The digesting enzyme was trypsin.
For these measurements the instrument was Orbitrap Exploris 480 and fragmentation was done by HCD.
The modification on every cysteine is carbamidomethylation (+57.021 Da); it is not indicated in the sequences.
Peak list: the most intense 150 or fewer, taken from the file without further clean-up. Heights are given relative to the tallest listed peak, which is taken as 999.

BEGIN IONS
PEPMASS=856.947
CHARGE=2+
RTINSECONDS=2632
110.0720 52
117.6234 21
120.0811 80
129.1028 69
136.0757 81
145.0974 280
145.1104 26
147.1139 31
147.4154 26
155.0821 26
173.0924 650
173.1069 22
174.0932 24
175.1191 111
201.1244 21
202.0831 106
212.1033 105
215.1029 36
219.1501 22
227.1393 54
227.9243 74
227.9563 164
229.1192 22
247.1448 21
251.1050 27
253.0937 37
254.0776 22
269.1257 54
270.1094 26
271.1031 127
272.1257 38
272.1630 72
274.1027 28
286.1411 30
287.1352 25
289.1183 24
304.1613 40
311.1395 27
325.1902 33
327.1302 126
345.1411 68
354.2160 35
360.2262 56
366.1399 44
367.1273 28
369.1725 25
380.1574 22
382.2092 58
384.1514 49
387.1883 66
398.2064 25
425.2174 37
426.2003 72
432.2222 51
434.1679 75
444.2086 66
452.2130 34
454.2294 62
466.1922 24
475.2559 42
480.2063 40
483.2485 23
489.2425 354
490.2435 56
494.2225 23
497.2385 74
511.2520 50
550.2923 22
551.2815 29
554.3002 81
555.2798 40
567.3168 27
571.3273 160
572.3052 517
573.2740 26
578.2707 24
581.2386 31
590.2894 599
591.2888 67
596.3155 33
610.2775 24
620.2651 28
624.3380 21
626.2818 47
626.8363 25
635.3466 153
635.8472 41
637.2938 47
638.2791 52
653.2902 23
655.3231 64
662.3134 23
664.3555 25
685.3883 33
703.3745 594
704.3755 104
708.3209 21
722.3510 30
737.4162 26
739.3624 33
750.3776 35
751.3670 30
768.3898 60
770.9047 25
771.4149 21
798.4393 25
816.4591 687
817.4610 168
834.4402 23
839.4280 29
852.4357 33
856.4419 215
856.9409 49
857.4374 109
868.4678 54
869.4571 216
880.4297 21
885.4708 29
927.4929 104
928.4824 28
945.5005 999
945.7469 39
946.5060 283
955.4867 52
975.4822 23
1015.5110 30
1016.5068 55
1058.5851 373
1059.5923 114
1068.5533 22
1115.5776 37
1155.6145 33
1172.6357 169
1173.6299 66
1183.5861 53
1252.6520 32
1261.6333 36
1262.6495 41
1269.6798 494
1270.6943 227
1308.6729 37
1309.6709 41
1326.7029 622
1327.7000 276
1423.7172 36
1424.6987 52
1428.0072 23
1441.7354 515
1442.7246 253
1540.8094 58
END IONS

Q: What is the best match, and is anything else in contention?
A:
- TAVDGPNLELLTGQER (prob. 99%)

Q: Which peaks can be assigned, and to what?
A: a2 145.10; b2-H2O 155.08; b2 173.09; y1 175.12; int. PN 212.10; int. VD 215.10; int. GPN 269.13; int. DGP 270.11; int. VDG 272.13; b3 272.16; int. AVD 286.14; y2-NH3 287.14; y2 304.16; int. PNL 325.19; int. GPNL 382.21; int. DGPN 384.15; b4 387.19; b5-H2O 426.20; y3 432.22; b5 444.21; int. PNLE 454.23; y4 489.24; y4 13C 490.24; int. PNLEL 567.32; y5 590.29; y5 13C 591.29; y11-NH3++ 626.84; y11++ 635.35; y11++ 13C 635.85; b7-H2O 637.29; b7-NH3 638.28; y6 703.37; y6 13C 704.38; b8-H2O 750.38; b8-NH3 751.37; b8 768.39; y14++ 770.90; y7 816.46; y7 13C 817.46; parent++ 856.94; y8-H2O 927.49; y8-NH3 928.48; y8 945.50; y8 13C 946.51; y9 1058.59; y9 13C 1059.59; y10 1172.64; y10 13C 1173.63; y11-NH3 1252.65; y11 1269.68; y12-NH3 1309.67; y12 1326.70; y12 13C 1327.70; y13-H2O 1423.72; y13-NH3 1424.70; y13 1441.74; y14 1540.81

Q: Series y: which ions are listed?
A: y1, y2, y3, y4, y5, y6, y7, y8, y9, y10, y11, y12, y13 and y14.